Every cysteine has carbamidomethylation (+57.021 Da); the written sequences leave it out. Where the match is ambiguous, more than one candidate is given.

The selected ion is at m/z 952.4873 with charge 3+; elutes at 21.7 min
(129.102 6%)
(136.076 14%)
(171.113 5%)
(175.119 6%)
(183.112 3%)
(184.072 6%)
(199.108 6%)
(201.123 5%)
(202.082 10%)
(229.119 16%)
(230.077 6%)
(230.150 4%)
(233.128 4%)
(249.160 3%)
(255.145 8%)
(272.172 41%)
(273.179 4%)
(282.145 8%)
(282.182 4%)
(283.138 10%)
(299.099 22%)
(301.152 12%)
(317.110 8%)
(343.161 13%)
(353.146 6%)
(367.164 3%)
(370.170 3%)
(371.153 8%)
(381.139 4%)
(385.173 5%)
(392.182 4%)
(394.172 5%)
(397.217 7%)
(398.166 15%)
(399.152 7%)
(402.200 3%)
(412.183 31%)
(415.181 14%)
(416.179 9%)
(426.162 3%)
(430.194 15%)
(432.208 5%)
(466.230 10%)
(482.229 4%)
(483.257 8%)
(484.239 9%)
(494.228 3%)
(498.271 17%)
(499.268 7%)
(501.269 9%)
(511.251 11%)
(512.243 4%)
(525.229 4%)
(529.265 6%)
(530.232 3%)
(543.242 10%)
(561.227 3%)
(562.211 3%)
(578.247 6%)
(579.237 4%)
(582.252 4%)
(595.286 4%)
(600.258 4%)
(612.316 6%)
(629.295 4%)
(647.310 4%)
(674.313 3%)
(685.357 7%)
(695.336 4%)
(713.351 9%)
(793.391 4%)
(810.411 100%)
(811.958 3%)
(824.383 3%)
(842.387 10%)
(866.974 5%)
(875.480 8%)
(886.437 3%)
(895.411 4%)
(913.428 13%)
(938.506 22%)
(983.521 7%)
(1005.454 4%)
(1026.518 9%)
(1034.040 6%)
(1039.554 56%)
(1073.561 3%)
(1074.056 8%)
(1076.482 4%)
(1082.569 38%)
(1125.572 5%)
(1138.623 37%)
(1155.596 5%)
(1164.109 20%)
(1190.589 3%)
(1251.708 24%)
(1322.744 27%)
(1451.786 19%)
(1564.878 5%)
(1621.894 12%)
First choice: LDNSVYPTTDQGLEALVTKPTNPEPR
Est. probability: 0.99
Runners-up: none
Modified residues: none | Formula: C124H199N33O44 | Intensity explained: 73% | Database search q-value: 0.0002 | From protein: Type II secretion system core protein G (epsG, P45773) | Location: 61-86 | Protein's organism: Vibrio cholerae | Precursor neutral mass: 2854.440 Da | Order taken from the database: L1-D2, T9-D10, P20-T21, P23-E24
Explained peaks:
- y7, 810.41
- y9, 1039.55
- y2, 272.17
- y20²⁺, 1082.57
- y10, 1138.62
- b4-H2O, 412.18
- y12, 1322.74
- y11, 1251.71
- DNS-H2O internal, 299.10
- y8, 938.51
- y21²⁺, 1164.11
- y13, 1451.79
- y4, 498.27
- b2, 229.12
- b4, 430.19
- PTTD internal, 415.18
- imm Y, 136.08
- b3, 343.16
- y15, 1621.89
- NSV internal, 301.15
- b5-H2O, 511.25
- NS internal, 202.08
- NSV-H2O internal, 283.14
- PTTDQ internal, 543.24
- DNSV internal, 416.18
- a5, 501.27
- DNS internal, 317.11
- y20-NH3²⁺, 1074.06
- y16²⁺, 875.48
- y2-NH3, 255.15
- y18²⁺, 983.52
- DN internal, 230.08
- y5, 612.32
- NS-H2O internal, 184.07
- y1, 175.12
- b5, 529.27
- PT internal, 199.11
- y19²⁺, 1034.04
- y16-NH3²⁺, 866.97
- a2, 201.12
- y14, 1564.88
- GL internal, 171.11
- y21-NH3²⁺, 1155.60
- y5-NH3, 595.29
- y7-NH3, 793.39
- TK internal, 230.15
- b6-H2O, 674.31
- a4, 402.20
- y20-H2O²⁺, 1073.56

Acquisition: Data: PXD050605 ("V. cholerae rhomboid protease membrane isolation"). Sample: Vibrio cholerae O1 biovar El Tor str. N16961. Sample conditions: strain: N16961; material: membrane fraction; fraction: gel band 10. Proteins were digested with trypsin. Instrument of acquisition: Orbitrap Fusion Lumos.